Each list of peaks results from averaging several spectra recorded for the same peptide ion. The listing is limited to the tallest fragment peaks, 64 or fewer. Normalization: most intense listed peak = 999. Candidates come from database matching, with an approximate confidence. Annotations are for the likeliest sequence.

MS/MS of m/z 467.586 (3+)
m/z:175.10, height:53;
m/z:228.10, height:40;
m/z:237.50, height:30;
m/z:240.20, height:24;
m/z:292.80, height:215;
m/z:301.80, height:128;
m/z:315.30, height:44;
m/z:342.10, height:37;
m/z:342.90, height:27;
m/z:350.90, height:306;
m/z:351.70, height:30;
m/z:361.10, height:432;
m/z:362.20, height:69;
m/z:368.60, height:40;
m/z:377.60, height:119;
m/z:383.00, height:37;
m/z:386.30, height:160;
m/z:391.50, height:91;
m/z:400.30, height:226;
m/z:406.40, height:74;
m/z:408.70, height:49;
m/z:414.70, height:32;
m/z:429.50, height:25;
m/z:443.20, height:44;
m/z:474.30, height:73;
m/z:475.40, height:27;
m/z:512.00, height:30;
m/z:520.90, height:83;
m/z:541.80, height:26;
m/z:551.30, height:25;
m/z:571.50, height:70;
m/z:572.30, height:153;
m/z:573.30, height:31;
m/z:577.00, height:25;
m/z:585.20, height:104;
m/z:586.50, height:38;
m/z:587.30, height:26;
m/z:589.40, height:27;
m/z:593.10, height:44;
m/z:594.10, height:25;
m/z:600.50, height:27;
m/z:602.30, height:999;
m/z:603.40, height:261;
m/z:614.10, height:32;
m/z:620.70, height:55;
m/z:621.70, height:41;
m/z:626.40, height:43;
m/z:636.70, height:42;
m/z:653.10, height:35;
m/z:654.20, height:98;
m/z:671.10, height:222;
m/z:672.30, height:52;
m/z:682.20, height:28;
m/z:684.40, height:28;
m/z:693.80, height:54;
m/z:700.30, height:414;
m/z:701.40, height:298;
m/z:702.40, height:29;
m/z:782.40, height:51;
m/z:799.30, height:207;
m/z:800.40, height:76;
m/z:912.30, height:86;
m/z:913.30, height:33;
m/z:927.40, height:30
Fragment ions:
175.10,y1 +R
361.10,y2 +W
474.30,y3 +I
602.30,y4 +Q
301.80,y4 2+
443.20,b4
572.30,b5 +E
700.30,b6 +Q
350.90,b6 2+
799.30,b7 +V
400.30,b7 2+
927.40,b8 +Q
520.90,b9 2+ +I
585.20,y4-NH3
362.20,y2 isotope
475.40,y3 isotope
573.30,b5 isotope
603.40,y4 isotope
800.40,b7 isotope
Best match: KWGAEQVQIWR
P(correct): 99%
Other contenders: nothing close
Modifications: none | Molecular formula: C65H97N19O16 | Calculated mass: 1399.7361 Da | Matched intensity: 58% | Source protein: Phosphoglycerate mutase (gpm1, P36623) | Protein's organism: Schizosaccharomyces pombe | Order not fixed by the main ion series: K1-A4

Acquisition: Sampled organism(s): Schizosaccharomyces pombe. Tandem mass spectra were obtained by CID. MS2 resolution: low (0.5 m/z tolerance).